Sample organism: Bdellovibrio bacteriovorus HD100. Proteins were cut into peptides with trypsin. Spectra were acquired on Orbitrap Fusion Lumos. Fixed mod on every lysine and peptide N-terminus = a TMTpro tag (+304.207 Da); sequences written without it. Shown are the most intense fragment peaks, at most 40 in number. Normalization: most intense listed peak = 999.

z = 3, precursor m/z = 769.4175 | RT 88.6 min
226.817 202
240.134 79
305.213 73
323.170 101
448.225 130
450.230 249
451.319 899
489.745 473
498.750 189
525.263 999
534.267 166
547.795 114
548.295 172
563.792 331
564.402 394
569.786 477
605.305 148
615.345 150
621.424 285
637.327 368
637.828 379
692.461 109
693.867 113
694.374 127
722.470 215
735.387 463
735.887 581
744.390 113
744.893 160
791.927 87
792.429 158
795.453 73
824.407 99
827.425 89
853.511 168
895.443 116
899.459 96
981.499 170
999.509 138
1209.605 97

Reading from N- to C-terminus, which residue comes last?
Lysine, written K.

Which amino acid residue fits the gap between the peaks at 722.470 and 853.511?
Spacing 131.041 -> methionine (M), residue mass 131.040.

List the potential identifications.
FEDQATAAAMLMTGIK (very high)

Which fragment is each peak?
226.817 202 n/a
240.134 79 n/a
305.213 73 tag ion
323.170 101 n/a
448.225 130 n/a
450.230 249 n/a
451.319 899 y1
489.745 473 n/a
498.750 189 n/a
525.263 999 n/a
534.267 166 n/a
547.795 114 n/a
548.295 172 n/a
563.792 331 n/a
564.402 394 y2
569.786 477 n/a
605.305 148 n/a
615.345 150 n/a
621.424 285 y3
637.327 368 n/a
637.828 379 n/a
692.461 109 n/a
693.867 113 n/a
694.374 127 n/a
722.470 215 y4
735.387 463 n/a
735.887 581 n/a
744.390 113 n/a
744.893 160 n/a
791.927 87 n/a
792.429 158 n/a
795.453 73 n/a
824.407 99 b4
827.425 89 n/a
853.511 168 y5
895.443 116 b5
899.459 96 n/a
981.499 170 n/a
999.509 138 n/a
1209.605 97 b9

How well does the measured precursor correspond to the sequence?
Calculated m/z: 769.4175; error: 0.0 ppm.

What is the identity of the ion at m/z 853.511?
That's y5 at m/z 853.511, in other words the last 5 residues (MTGIK), charge 1+.

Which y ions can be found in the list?
y1, y2, y3, y4 and y5.

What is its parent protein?
ATP synthase subunit beta (atpD, Q6MGM7), residues 122 to 137.